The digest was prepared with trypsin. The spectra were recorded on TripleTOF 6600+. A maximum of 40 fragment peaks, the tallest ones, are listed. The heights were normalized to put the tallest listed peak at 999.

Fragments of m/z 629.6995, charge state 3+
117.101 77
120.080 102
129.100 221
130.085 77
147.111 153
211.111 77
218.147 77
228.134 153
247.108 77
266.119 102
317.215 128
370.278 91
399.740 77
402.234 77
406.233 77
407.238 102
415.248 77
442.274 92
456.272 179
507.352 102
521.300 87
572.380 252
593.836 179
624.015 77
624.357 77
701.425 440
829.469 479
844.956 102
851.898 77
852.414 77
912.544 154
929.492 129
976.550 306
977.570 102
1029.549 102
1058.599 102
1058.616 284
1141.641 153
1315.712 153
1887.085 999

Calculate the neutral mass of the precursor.
1886.077 Da, where the mass equals 3 times (m/z − 1.00728).

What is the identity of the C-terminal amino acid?
K, lysine.

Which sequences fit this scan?
  KKIHQYLFQEGVVVAK (very high, 99%)

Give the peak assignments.
147.11 y1 +K
218.15 y2 +A
317.22 y3 +V
572.38 y6 +GVV
701.43 y7 +E
829.47 y8 +Q
415.25 y8++
976.55 y9 +F
129.10 b2++ +KK
370.28 b3 +I
399.74 b6++ +HQY
456.27 b7++ +L
1058.62 b8 +F
593.84 b9++ +Q
1315.71 b10 +E
130.09 y1-NH3
406.23 y8-H2O++
521.30 b8-NH3++
624.02 precursor-NH3+++
120.08 F immonium

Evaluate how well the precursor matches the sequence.
Referenced to the computed m/z of 629.6999, the error is -0.6 ppm.

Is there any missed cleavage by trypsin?
Cleavage was missed after K1 and K2, for a total of 2.